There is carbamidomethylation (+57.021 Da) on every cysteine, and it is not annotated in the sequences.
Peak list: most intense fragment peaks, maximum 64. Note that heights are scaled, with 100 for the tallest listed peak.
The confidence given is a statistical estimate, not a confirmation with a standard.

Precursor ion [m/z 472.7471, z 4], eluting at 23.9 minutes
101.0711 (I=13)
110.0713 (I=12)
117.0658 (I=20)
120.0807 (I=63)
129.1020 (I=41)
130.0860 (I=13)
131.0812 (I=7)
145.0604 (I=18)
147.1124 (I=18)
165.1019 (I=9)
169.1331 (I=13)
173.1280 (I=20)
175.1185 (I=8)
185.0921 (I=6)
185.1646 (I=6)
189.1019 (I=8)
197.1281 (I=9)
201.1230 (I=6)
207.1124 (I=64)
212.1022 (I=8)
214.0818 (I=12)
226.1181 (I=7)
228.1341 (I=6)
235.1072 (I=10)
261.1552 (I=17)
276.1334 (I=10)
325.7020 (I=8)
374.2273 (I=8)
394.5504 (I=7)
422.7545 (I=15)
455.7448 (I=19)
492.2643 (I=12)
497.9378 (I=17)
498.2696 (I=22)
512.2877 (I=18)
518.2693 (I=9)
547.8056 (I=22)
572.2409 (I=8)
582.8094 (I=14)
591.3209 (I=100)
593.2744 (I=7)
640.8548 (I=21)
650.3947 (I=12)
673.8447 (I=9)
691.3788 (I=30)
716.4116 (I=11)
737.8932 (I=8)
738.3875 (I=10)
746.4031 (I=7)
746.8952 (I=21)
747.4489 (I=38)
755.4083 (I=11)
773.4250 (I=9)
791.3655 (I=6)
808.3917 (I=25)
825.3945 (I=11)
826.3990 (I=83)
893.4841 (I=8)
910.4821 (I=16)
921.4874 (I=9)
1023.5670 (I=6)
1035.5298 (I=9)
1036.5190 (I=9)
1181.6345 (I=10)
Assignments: 101.0711 imm Q; 110.0713 imm H; 117.0658 a2; 120.0807 imm F; 129.1020 y1-18; 130.0860 y1-17; 131.0812 y2^2; 145.0604 b2; 147.1124 y1; 173.1280 TV-28 internal; 201.1230 TV internal; 207.1124 SF-28 internal; 214.0818 b3-18; 228.1341 NL internal; 235.1072 SF internal; 261.1552 y2; 276.1334 FQ internal; 394.5504 y10^3; 455.7448 y7^2; 512.2877 y8^2; 547.8056 y9^2; 582.8094 y10-17^2; 591.3209 y10^2; 640.8548 y11^2; 691.3788 y12^2; 746.4031 y13-18^2; 746.8952 y13-17^2; 755.4083 y13^2; 773.4250 y6; 910.4821 y7; 1023.5670 y8; 1181.6345 y10
Assignment: GSSFQTVSALHRENLNK
Assignment confidence: 0.99
Competing matches: none found
Modifications: none | Chemical formula: C80H130N26O27 | Calculated monoisotopic mass: 1886.9599 Da | Intensity explained: 61% | Bond coverage: 11 of 16 | Precursor neutral mass: 1886.959 Da | Residues the ladder does not order: G1-S2, S3-F4, R12-L15

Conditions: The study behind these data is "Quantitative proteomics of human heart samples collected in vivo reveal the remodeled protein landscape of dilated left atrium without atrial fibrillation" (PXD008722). The sample comes from Homo sapiens. The sample: material: right atrium biopsy; clinical group: mitral valve regurgitation; fraction: 11. Peptides were produced with trypsin as the protease. Tandem mass spectra were obtained on Q Exactive by means of HCD fragmentation.